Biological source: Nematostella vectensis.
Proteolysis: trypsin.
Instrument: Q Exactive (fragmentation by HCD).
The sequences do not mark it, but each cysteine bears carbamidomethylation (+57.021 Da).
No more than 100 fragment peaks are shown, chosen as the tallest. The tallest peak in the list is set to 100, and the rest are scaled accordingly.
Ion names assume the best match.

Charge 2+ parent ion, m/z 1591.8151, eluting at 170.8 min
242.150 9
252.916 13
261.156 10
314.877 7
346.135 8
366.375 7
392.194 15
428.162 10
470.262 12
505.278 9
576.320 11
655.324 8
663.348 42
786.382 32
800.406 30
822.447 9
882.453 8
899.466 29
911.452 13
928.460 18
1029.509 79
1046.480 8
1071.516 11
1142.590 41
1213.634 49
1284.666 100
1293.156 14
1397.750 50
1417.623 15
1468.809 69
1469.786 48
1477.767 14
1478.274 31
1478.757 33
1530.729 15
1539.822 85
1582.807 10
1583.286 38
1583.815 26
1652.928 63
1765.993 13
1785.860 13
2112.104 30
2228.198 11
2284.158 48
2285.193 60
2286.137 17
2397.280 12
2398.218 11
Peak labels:
- 1284.666: y12
- 1539.822: y15
- 1029.509: y9
- 1468.809: y14
- 1652.928: y16
- 1397.750: y13
- 1213.634: y11
- 2284.158: y21
- 663.348: y6
- 1142.590: y10
- 1583.286: p-17^2
- 786.382: b7
- 1478.274: y27^2 isotope
- 2112.104: y19
- 800.406: y7
- 899.466: b8
- 928.460: y8
- 1530.729: b13
- 392.194: y3
- 1417.623: b12
- 1477.767: y27^2
- 1293.156: y24^2
- 911.452: y8-17
- 1785.860: b16
- 1765.993: y17
- 2397.280: y22
- 470.262: b4
- 576.320: y5
- 1071.516: b10
- 1582.807: p-18^2
- 261.156: y2
- 242.150: int IQ
- 505.278: y4
- 882.453: b8-17
Likeliest peptide: LDIQQGMLGDCWLLAAIAALTQHSALMNK (99%)
Formula: C139H228N38O41S3
Matched intensity: 79%
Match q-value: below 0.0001
Taxon: Nematostella vectensis
Measured neutral mass: 3181.616 Da